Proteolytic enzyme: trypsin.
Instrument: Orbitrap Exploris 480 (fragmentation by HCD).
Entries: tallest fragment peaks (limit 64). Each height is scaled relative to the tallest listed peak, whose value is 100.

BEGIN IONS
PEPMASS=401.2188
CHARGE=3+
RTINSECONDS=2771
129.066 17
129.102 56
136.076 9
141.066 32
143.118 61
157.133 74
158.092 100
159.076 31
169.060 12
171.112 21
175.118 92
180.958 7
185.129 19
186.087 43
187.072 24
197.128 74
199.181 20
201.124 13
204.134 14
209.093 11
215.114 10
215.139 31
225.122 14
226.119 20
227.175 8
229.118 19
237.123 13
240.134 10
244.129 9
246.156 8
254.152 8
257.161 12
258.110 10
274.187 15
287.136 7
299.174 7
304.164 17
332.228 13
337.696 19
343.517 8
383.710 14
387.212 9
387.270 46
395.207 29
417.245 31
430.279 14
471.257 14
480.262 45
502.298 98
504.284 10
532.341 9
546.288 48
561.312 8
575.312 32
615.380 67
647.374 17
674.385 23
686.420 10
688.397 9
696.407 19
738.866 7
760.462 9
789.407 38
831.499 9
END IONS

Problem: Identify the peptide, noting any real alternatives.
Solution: ELGLDKEIER - near certain

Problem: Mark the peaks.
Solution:
ion	m/z
y1-NH3	158.09
y1	175.12
y4	546.29
y8^2+	480.26
y6	789.41
y3	417.25
a2	215.14
y6^2+	395.21
y5	674.39
y5^2+	337.70
y2	304.16
y8-H2O^2+	471.26
b2-H2O	225.12
y2-NH3	287.14